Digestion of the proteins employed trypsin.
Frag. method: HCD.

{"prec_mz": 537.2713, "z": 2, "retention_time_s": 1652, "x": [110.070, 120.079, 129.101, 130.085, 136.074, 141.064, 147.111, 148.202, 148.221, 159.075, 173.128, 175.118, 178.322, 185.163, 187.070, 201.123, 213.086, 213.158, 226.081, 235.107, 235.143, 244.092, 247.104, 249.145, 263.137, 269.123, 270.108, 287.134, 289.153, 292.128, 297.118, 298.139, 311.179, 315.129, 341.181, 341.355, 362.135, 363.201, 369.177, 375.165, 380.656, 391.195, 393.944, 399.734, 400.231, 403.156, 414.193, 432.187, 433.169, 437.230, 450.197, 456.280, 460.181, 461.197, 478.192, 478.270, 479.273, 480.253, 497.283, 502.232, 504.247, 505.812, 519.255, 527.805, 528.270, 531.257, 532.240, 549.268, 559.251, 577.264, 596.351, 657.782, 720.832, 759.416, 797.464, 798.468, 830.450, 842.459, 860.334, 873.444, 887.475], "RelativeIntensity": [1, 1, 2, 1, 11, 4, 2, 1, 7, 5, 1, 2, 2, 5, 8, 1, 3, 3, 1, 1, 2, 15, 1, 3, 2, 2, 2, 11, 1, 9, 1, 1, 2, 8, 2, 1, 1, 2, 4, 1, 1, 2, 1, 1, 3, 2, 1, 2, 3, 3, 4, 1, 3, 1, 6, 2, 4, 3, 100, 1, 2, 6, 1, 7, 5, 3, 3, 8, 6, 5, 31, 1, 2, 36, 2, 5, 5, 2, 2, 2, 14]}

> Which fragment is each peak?
y1 +R = 175.118 | y4 +PGA = 400.231 | y5 +P = 497.283 | y5(2+) = 249.145 | y6 +V = 596.351 | y7 +Y = 759.416 | y8 +A = 830.450 | y9 +G = 887.475 | b2 +GE = 187.070 | b3 +G = 244.092 | b4 +A = 315.129 | b5 +Y = 478.192 | b6 +V = 577.264 | y5-17 = 480.253 | b3-18 = 226.081 | b4-18 = 297.118 | b5-18 = 460.181 | b6-18 = 559.251 | a2 = 159.075 | a4 = 287.134 | a5 = 450.197 | a6 = 549.268 | prec-18(2+) = 528.270 | int. AY = 235.107 | int. YV-28 = 235.143 | int. YV = 263.137 | int. GAY = 292.128 | int. GAYV = 391.195 | imm Y = 136.074

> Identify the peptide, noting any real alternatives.
GEGAYVPPGAR, very strong, 99%

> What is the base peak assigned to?
m/z 497.283 is labelled y5, which refers to the last 5 residues (PPGAR), charge 1+.

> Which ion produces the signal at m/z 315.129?
The annotation at m/z 315.129 is b4, which stands for the first 4 residues (GEGA), charge 1+.

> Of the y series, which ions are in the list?
y1, y4, y5, y6, y7, y8 and y9.

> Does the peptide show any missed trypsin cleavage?
No site was missed.